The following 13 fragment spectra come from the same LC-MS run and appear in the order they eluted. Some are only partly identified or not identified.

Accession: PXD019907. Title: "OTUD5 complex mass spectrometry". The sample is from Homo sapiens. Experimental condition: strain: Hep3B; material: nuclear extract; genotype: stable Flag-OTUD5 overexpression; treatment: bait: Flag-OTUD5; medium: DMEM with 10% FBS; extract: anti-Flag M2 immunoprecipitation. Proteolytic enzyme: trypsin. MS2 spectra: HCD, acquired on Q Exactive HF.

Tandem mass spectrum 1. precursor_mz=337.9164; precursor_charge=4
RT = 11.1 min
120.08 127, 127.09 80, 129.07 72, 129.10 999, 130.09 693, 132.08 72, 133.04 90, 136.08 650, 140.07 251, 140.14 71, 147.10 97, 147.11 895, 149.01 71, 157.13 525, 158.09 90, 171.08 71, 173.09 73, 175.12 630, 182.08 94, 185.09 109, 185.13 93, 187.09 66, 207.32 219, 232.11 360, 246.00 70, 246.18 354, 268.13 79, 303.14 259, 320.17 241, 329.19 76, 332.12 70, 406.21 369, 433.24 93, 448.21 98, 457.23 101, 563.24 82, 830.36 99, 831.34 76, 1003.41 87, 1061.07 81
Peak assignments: 147.11 -> y1 +K; 246.18 -> y2 +V; 406.21 -> y3 +C(+57.02); 320.17 -> b2 +YR; 457.23 -> b3 +H; 830.36 -> b7; 129.10 -> y1-H2O; 130.09 -> y1-NH3; 303.14 -> b2-NH3; 133.04 -> C(cam) immonium; 136.08 -> Y immonium
Top hit: YRHSDGNLC(+57.02)VK (confident)

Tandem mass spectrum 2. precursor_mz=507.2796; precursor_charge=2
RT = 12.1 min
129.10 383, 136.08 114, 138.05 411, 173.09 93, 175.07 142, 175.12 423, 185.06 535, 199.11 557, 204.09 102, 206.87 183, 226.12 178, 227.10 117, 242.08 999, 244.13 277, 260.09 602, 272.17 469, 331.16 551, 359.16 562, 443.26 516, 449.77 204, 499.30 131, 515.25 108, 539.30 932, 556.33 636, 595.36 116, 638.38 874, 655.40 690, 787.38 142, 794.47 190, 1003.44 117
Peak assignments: 175.12 -> y1 +R; 272.17 -> y2 +P; 556.33 -> y5 +GAR; 655.40 -> y6 +V; 449.77 -> y9(2+) +SGV; 260.09 -> b3 +DSG; 359.16 -> b4 +V; 515.25 -> b6 +VG; 539.30 -> y5-NH3; 638.38 -> y6-NH3; 794.47 -> y8-NH3; 185.06 -> b2-H2O; 242.08 -> b3-H2O; 175.07 -> a2; 331.16 -> a4; 226.12 -> internal-SGV-H2O; 244.13 -> internal-SGV
Top hit: DSGVVGARPR (confident)

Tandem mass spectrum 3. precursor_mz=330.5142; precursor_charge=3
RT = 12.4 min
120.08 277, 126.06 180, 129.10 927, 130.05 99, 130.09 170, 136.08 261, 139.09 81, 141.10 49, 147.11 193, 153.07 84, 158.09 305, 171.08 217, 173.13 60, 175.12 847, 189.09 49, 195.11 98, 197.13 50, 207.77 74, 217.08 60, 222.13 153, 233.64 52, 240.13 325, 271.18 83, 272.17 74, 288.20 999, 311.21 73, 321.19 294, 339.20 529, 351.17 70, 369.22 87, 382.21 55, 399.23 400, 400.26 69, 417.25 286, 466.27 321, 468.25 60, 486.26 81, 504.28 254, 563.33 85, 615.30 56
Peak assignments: 175.12 -> y1 +R; 288.20 -> y2 +L; 417.25 -> y3 +E; 504.28 -> y4 +S; 158.09 -> y1-NH3; 271.18 -> y2-NH3; 399.23 -> y3-H2O; 486.26 -> y4-H2O; 240.13 -> b2-H2O; 339.20 -> b3-H2O; 189.09 -> internal-ES-CO; 217.08 -> internal-ES
Top hit: EKVESELR (fairly confident)

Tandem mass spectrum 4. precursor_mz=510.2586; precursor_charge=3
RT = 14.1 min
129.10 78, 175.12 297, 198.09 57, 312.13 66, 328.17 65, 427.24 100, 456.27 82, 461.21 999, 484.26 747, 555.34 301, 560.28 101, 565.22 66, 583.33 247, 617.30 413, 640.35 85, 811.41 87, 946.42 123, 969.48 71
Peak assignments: 175.12 -> y1 +R; 461.21 -> y5; 560.28 -> y6 +V; 617.30 -> y7 +G; 946.42 -> y12; 328.17 -> b4; 427.24 -> b5 +V; 484.26 -> b6 +G; 583.33 -> b7 +V; 640.35 -> b8 +G; 811.41 -> b11 +GGG; 969.48 -> b13 +TG; 456.27 -> a6; 555.34 -> a7
Top hit: RGGGVGVGGGGTGVGGGDR (confident)

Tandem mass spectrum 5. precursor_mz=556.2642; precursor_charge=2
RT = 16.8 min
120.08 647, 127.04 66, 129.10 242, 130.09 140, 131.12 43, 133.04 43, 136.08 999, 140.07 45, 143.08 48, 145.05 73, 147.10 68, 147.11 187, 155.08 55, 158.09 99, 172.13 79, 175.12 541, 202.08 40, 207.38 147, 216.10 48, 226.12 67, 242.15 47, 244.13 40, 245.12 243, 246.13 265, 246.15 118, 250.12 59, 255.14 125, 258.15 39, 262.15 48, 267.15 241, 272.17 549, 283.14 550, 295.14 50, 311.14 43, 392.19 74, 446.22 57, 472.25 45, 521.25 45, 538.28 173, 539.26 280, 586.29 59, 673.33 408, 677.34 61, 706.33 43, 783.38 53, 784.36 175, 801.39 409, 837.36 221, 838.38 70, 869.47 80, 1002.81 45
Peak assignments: 175.12 -> y1 +R; 272.17 -> y2 +P; 472.25 -> y4 +AE; 586.29 -> y5 +N; 673.33 -> y6 +S; 801.39 -> y7 +Q; 311.14 -> b2 +YF; 158.09 -> y1-NH3; 255.14 -> y2-NH3; 783.38 -> y7-H2O; 784.36 -> y7-NH3; 392.19 -> y7-H2O(2+); 283.14 -> a2; 202.08 -> internal-SN; 216.10 -> internal-QS; 120.08 -> F immonium; 136.08 -> Y immonium
Top hit: YFQSNAEPR (confident)

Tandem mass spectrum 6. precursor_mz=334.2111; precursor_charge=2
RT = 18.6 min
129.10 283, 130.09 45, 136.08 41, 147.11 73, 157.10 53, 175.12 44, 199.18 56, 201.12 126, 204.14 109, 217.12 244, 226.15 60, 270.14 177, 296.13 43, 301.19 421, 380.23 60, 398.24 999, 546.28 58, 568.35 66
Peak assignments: 147.11 -> y1 +K; 204.14 -> y2 +G; 301.19 -> y3 +P; 398.24 -> y4 +P; 568.35 -> y6 +GL; 157.10 -> b2 +VG; 130.09 -> y1-NH3; 380.23 -> y4-H2O; 129.10 -> a2
Top hit: VGLPPGK (confident)

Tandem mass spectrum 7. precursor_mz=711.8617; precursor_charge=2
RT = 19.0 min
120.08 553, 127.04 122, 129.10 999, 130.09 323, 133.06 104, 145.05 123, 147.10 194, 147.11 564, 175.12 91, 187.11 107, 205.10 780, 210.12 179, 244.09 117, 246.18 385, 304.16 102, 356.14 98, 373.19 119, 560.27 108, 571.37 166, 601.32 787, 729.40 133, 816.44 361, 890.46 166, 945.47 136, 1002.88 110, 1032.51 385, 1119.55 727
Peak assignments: 147.11 -> y1 +K; 246.18 -> y2 +V; 601.32 -> y5 +PEE; 729.40 -> y6 +K; 816.44 -> y7 +S; 945.47 -> y8 +E; 1032.51 -> y9 +S; 1119.55 -> y10 +S; 560.27 -> y10(2+); 205.10 -> b2 +FG; 304.16 -> b3 +V; 129.10 -> y1-H2O; 130.09 -> y1-NH3; 373.19 -> b4-H2O; 187.11 -> internal-VS; 356.14 -> internal-PEE; 120.08 -> F immonium
Top hit: FGVSSESKPEEVK (confident)

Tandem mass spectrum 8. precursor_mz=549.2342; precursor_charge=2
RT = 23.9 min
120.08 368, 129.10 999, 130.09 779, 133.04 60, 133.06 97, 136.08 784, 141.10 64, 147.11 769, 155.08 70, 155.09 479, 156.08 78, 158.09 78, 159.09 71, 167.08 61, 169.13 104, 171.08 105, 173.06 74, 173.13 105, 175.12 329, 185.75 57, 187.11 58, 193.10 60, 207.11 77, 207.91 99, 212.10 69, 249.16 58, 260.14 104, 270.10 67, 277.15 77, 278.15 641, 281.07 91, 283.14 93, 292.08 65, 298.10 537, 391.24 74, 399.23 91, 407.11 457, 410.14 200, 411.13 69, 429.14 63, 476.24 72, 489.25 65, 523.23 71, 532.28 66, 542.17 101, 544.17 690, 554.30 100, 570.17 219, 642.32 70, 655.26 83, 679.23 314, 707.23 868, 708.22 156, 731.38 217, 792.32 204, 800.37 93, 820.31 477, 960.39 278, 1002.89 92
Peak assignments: 147.11 -> y1 +K; 278.15 -> y2 +M; 391.24 -> y3 +L; 554.30 -> y4 +Y; 800.37 -> y6 +MD; 960.39 -> y7 +C(+57.02); 298.10 -> b2 +HC(+57.02); 429.14 -> b3 +M; 544.17 -> b4 +D; 707.23 -> b5 +Y; 820.31 -> b6 +L; 129.10 -> y1-H2O; 130.09 -> y1-NH3; 260.14 -> y2-H2O; 411.13 -> b3-H2O; 270.10 -> a2; 679.23 -> a5; 792.32 -> a6; 249.16 -> internal-YL-CO; 277.15 -> internal-YL; 292.08 -> internal-C(+57.02)M; 407.11 -> internal-C(+57.02)MD; 410.14 -> internal-MDY; 570.17 -> internal-C(+57.02)MDY; 133.04 -> C(cam) immonium; 136.08 -> Y immonium
Top hit: HC(+57.02)MDYLMK (confident)

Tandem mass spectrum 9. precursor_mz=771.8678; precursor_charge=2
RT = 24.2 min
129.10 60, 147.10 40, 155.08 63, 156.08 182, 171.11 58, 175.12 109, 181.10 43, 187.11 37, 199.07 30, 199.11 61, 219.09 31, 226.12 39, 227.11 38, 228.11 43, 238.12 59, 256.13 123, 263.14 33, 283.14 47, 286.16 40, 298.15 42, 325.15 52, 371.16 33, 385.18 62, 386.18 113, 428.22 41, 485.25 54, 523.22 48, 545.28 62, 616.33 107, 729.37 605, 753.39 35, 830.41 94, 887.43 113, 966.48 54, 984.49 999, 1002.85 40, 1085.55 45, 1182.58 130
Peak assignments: 175.12 -> y1 +R; 545.28 -> y5; 729.37 -> y7 +PS; 830.41 -> y8 +T; 887.43 -> y9 +G; 984.49 -> y10 +P; 1085.55 -> y11 +T; 1182.58 -> y12 +P; 966.48 -> y10-H2O; 199.07 -> b2-H2O; 155.08 -> internal-GP; 171.11 -> internal-PT-CO; 181.10 -> internal-PT-H2O; 199.11 -> internal-PT; 238.12 -> internal-GPT-H2O; 256.13 -> internal-GPT
Top hit: DTSGPTPGTPSPAMAR (confident)

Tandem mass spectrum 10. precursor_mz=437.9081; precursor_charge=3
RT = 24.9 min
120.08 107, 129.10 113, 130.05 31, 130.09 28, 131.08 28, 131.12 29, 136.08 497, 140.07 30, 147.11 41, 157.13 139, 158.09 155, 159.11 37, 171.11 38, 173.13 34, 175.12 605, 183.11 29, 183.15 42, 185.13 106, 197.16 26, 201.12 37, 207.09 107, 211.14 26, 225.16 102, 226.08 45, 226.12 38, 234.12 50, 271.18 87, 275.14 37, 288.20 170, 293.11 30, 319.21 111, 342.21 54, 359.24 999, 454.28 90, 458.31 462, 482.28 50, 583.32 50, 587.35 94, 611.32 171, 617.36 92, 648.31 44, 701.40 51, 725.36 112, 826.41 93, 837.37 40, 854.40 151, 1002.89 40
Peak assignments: 175.12 -> y1 +R; 288.20 -> y2 +L; 359.24 -> y3 +A; 458.31 -> y4 +V; 587.35 -> y5 +E; 293.11 -> b2 +EY; 725.36 -> b5 +LRY; 854.40 -> b6 +E; 158.09 -> y1-NH3; 271.18 -> y2-NH3; 342.21 -> y3-NH3; 583.32 -> y9-NH3(2+); 826.41 -> a6; 157.13 -> internal-AL-CO; 171.11 -> internal-VA; 185.13 -> internal-AL; 136.08 -> Y immonium
Top hit: EYLRYEVALR (tentative) / EYLRYVEALR (doubtful)
Two adjacent residues could be the other way round.

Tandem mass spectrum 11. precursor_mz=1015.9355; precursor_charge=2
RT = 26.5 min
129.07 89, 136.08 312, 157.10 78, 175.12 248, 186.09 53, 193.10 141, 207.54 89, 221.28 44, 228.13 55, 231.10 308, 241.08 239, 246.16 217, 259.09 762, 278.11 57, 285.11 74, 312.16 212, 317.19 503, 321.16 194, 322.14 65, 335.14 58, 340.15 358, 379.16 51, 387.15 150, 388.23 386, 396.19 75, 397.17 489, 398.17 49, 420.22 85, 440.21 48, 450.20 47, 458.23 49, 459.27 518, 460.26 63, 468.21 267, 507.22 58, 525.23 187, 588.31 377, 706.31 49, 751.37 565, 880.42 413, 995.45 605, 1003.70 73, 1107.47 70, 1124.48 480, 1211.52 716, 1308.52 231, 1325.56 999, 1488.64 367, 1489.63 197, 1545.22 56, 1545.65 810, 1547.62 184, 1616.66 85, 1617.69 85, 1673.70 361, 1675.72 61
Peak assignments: 175.12 -> y1 +R; 246.16 -> y2 +A; 317.19 -> y3 +A; 388.23 -> y4 +A; 459.27 -> y5 +A; 588.31 -> y6 +E; 751.37 -> y7 +Y; 880.42 -> y8 +E; 995.45 -> y9 +D; 1124.48 -> y10 +E; 1211.52 -> y11 +S; 1325.56 -> y12 +N; 1545.65 -> y14 +GY; 1673.70 -> y16 +GA; 259.09 -> b2 +EE; 1107.47 -> y10-NH3; 1308.52 -> y12-NH3; 241.08 -> b2-H2O; 340.15 -> b3-H2O; 397.17 -> b4-H2O; 468.21 -> b5-H2O; 525.23 -> b6-H2O; 231.10 -> a2; 129.07 -> internal-GA; 157.10 -> internal-VG; 186.09 -> internal-GAG; 228.13 -> internal-VGA; 278.11 -> internal-YN; 136.08 -> Y immonium
Top hit: EEVGAGYNSEDEYEAAAAR (confident)

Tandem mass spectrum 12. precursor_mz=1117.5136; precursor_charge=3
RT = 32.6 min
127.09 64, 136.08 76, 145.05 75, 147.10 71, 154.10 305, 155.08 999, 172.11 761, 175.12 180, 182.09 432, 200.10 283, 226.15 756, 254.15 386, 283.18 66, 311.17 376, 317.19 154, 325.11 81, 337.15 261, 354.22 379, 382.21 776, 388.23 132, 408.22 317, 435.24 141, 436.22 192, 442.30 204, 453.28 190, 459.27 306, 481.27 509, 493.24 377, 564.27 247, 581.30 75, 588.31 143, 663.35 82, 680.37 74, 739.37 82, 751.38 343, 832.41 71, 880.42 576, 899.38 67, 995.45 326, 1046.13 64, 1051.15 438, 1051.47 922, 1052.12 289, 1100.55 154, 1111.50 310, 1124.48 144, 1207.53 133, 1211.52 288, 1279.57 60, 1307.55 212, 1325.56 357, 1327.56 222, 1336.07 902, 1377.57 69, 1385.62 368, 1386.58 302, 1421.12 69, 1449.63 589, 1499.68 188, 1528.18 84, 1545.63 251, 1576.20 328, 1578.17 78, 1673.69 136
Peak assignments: 175.12 -> y1 +R; 317.19 -> y3 +AA; 388.23 -> y4 +A; 459.27 -> y5 +A; 588.31 -> y6 +E; 751.38 -> y7 +Y; 880.42 -> y8 +E; 995.45 -> y9 +D; 1124.48 -> y10 +E; 1211.52 -> y11 +S; 1325.56 -> y12 +N; 1545.63 -> y14 +GY; 1673.69 -> y16 +GA; 1307.55 -> y25(2+); 1336.07 -> y26(2+) +G; 1385.62 -> y27(2+) +V; 1421.12 -> y28(2+) +A; 1449.63 -> y29(2+) +G; 1576.20 -> y32(2+) +PGV; 1051.15 -> y32(3+); 200.10 -> b2 +QA; 581.30 -> b7; 680.37 -> b8 +V; 1327.56 -> y26-NH3(2+); 182.09 -> b2-H2O; 337.15 -> b4-NH3; 435.24 -> b5-H2O; 436.22 -> b5-NH3; 493.24 -> b6-NH3; 564.27 -> b7-NH3; 663.35 -> b8-NH3; 172.11 -> a2; 1111.50 -> p-H2O(3+); 127.09 -> internal-PG-CO; 155.08 -> internal-PG; 254.15 -> internal-PGV; 311.17 -> internal-PGVG; 382.21 -> internal-PGVGA; 481.27 -> internal-PGVGAV; 136.08 -> Y immonium
Top hit: QAPGVGAVGGGSPEREEVGAGYNSEDEYEAAAAR (confident)

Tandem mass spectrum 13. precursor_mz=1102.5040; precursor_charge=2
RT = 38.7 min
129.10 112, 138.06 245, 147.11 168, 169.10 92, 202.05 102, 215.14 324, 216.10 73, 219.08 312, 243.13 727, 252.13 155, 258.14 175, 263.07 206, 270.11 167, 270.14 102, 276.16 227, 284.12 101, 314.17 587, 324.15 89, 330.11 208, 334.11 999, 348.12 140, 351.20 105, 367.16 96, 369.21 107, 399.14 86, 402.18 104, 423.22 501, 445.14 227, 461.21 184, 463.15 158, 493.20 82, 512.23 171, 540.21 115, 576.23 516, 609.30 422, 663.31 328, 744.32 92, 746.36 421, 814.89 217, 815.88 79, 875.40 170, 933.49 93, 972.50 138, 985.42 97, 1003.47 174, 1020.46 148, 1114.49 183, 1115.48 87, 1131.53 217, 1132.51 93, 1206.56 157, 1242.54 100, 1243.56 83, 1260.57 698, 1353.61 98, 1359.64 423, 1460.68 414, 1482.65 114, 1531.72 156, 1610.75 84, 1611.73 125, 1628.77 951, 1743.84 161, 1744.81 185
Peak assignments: 147.11 -> y1 +K; 276.16 -> y2 +E; 423.22 -> y3 +F; 609.30 -> y4 +W; 746.36 -> y5 +H; 875.40 -> y6 +E; 1003.47 -> y7 +Q; 1131.53 -> y8 +Q; 1260.57 -> y9 +E; 1359.64 -> y10 +V; 1460.68 -> y11 +T; 1531.72 -> y12 +A; 1628.77 -> y13 +P; 814.89 -> y13(2+); 243.13 -> b2 +IE; 314.17 -> b3 +A; 461.21 -> b4 +M(+15.99); 576.23 -> b5 +D; 744.32 -> b7 +PA; 129.10 -> y1-H2O; 258.14 -> y2-H2O; 1114.49 -> y8-NH3; 1610.75 -> y13-H2O; 512.23 -> b5-CH4SO; 215.14 -> a2; 169.10 -> internal-PA; 219.08 -> internal-AM(+15.99); 252.13 -> internal-PAT-H2O; 263.07 -> internal-M(+15.99)D; 270.14 -> internal-PAT; 284.12 -> internal-DPA; 324.15 -> internal-HW; 330.11 -> internal-EAM(+15.99)-H2O; 334.11 -> internal-AM(+15.99)D; 348.12 -> internal-EAM(+15.99); 369.21 -> internal-PATV; 463.15 -> internal-EAM(+15.99)D
Top hit: IEAM(+15.99)DPATVEQQEHWFEK (confident)